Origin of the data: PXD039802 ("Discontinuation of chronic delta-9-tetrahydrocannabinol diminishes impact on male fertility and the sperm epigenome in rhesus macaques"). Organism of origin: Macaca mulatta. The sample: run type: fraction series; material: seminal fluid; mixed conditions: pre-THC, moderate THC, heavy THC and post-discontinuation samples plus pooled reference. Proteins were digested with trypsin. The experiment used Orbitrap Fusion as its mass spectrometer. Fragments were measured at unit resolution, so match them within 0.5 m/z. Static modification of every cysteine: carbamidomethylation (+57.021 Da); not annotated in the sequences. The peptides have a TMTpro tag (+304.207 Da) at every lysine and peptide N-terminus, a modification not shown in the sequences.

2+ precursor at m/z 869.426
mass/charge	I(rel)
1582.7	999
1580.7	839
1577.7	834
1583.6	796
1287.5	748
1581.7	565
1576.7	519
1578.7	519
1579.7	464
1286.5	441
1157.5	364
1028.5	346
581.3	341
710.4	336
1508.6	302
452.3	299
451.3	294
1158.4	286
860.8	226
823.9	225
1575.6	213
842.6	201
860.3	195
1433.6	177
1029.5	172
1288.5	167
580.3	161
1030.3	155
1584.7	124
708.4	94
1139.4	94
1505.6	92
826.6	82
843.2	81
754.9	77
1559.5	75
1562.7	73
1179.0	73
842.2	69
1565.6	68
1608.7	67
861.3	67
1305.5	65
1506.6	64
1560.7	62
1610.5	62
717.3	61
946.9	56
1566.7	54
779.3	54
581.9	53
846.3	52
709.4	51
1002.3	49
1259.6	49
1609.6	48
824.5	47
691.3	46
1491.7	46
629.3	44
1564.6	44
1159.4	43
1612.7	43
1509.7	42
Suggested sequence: FEECCQEK - 0.99
Modified residues: only the fixed ones; Calculated mass: 1736.8359 Da; Intensity explained: 31%; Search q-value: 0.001
Assignments: 451.3 (y1) | 452.3 (b1) | 580.3 (y2) | 581.3 (b2) | 708.4 (y3) | 709.4 (y3 iso1) | 710.4 (b3) | 860.3 (prec-H2O 2+) | 1002.3 (a5) | 1028.5 (y5) | 1029.5 (y5 iso1) | 1139.4 (y6-H2O) | 1157.5 (y6) | 1259.6 (a7) | 1286.5 (y7) | 1287.5 (b7) | 1288.5 (b7 iso1)